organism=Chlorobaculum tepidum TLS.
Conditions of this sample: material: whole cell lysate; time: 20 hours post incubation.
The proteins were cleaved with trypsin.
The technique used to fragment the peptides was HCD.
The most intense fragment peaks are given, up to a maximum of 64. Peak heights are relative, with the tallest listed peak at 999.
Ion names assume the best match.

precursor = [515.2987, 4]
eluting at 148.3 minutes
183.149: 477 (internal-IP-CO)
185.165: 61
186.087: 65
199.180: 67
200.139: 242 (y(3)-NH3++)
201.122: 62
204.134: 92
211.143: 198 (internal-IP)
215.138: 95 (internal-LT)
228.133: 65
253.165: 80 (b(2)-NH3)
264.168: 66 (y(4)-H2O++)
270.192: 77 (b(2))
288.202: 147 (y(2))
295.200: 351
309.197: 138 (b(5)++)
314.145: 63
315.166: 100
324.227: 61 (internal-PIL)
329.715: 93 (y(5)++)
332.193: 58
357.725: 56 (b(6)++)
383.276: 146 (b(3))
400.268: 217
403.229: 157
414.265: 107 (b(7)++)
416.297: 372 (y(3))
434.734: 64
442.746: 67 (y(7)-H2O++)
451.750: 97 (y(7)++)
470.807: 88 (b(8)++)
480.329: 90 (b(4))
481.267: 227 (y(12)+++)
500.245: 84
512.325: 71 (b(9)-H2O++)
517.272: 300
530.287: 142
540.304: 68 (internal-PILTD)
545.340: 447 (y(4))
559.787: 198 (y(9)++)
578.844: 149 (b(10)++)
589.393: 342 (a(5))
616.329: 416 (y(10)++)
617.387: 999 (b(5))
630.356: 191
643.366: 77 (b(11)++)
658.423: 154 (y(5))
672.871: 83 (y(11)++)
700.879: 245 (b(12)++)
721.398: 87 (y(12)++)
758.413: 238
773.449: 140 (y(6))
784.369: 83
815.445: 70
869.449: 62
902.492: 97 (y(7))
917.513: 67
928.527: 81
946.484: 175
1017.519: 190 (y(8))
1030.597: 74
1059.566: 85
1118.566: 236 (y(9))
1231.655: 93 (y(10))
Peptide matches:
  IRIPHPILTDEDLEKIR | very high
Modifications: none; Intensity explained: 70%; Cleavages seen: 14 of 16; Protein match: Glutamate synthase [NADPH] large chain (gltB, Q8KFC6); Residues: 569-585; Precursor neutral mass: 2057.166 Da